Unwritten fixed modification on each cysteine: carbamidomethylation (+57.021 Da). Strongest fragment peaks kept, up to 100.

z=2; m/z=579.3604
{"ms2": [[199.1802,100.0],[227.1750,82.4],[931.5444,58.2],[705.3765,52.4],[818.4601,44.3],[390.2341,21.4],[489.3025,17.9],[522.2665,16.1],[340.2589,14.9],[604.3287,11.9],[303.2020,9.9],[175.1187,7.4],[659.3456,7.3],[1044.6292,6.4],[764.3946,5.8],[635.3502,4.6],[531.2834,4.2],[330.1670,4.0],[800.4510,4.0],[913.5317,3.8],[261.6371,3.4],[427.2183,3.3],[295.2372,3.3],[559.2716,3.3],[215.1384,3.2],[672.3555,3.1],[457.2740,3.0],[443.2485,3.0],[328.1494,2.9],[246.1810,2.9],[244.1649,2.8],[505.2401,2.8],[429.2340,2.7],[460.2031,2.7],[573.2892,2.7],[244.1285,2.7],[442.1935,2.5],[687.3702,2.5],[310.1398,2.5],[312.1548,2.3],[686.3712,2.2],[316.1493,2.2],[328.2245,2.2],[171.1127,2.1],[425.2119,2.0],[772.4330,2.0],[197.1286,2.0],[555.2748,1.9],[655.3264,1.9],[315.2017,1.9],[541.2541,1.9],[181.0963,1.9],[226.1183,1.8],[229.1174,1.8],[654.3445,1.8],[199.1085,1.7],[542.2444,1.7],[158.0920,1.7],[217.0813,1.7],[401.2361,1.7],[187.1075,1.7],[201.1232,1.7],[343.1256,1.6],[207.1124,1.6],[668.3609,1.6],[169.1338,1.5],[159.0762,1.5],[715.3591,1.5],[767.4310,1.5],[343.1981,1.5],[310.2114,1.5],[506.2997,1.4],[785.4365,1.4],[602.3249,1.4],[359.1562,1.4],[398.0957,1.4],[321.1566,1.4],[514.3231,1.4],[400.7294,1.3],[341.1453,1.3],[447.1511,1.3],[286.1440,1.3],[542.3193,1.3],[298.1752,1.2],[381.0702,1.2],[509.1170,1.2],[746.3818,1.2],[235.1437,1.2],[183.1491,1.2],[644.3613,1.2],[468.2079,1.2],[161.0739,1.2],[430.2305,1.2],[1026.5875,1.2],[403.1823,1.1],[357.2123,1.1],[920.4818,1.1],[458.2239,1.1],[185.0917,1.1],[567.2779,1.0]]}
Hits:
#1 LLLLTDVSGVK (confidence 99%)
Matched intensity: 75%
Bond coverage: 9 of 10
Protein: Acetylglutamate kinase (argB, Q5LW17)
Protein's organism: Ruegeria pomeroyi
Observed mass: 1156.706 Da
Matched peaks:
187.1075,internal VS
197.1286,internal LT-H2O
199.1802,a2
215.1384,internal LT
217.0813,internal TD
226.1183,internal VSG-H2O
227.1750,b2
244.1285,internal VSG
246.1810,y2
303.2020,y3
310.2114,internal LLT-H2O
312.1548,internal LTD-H2O
316.1493,internal TDV
328.2245,internal LLT
330.1670,internal LTD
340.2589,b3
343.1981,internal VSGV
359.1562,internal DVSG
390.2341,y4
400.7294,y8-H2O++
403.1823,internal TDVS
429.2340,internal LTDV
443.2485,internal LLTD
457.2740,y9-H2O++
489.3025,y5
604.3287,y6
687.3702,y7-H2O
705.3765,y7
800.4510,y8-H2O
818.4601,y8
913.5317,y9-H2O
931.5444,y9
1044.6292,y10
Probable second peptide in the scan: SAPTEVLDGVELPSYR/3 at m/z 578.30, with b2 159.0762, y1 175.1187, y3 425.2119, y4 522.2665, y5 635.3502, y6 764.3946, y8 920.4818

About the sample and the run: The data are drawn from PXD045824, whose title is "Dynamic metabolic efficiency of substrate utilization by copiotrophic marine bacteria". The study's record names Alteromonas macleodii and Ruegeria pomeroyi DSS-3. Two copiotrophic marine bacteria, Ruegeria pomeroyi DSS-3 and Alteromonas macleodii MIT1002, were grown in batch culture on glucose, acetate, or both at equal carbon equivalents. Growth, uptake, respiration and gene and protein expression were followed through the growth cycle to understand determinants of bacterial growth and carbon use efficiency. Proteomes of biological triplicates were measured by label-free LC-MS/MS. Recorded for this sample: strain: DSS-3; material: cells; medium: acetate. Digestion protease: trypsin. MS instrument: Orbitrap Fusion.